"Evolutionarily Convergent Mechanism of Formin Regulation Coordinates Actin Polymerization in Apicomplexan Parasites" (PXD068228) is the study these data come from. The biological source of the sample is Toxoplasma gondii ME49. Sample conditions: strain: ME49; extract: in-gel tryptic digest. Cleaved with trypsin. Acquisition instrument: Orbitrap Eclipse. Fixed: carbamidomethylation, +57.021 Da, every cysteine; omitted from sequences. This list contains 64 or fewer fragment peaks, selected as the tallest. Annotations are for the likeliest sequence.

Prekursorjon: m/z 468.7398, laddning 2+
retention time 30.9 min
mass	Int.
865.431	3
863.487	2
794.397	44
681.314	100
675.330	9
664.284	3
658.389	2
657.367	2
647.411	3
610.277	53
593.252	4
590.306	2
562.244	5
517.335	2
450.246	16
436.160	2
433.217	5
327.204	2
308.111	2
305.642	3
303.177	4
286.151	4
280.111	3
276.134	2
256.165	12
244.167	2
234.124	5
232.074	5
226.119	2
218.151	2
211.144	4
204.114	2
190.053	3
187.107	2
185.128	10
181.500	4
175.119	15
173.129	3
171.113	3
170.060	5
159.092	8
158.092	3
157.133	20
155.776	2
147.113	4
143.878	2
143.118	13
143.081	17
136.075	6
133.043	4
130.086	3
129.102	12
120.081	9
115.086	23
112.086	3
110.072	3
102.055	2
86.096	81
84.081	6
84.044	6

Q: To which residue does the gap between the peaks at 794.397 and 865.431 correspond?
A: Difference 71.034, in line with alanine (A) (residue mass 71.037).

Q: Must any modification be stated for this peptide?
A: No modification to report.

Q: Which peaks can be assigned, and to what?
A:
175.119 → y1 +R
303.177 → y2 +Q
450.246 → y3 +F
610.277 → y4 +C
305.642 → y4²⁺
681.314 → y5 +A
794.397 → y6 +L
865.431 → y7 +A
433.217 → y7²⁺
143.081 → b2 +AA
256.165 → b3 +L
327.204 → b4 +A
158.092 → y1-NH3
286.151 → y2-NH3
593.252 → y4-NH3
664.284 → y5-NH3
115.086 → a2
157.133 → internal-AL-CO
185.128 → internal-AL
232.074 → internal-AC
276.134 → internal-FQ
84.044 → imm. Q-NH3
86.096 → imm. L/I
112.086 → imm. R-NH3
120.081 → imm. F
133.043 → imm. C(cam)

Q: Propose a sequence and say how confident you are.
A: AALACFQR
ID confidence: confident, 99%
Lower-ranked matches: none

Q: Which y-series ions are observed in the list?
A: y1, y2, y3, y4, y5, y6 and y7.

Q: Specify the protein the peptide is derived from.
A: HEAT repeat-containing protein 1 (TGME49_311030, A0A125YY44), residues 652 to 659.

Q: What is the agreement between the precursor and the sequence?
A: A theoretical m/z of 468.7396 puts the error at +0.3 ppm.

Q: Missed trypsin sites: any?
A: No site was missed.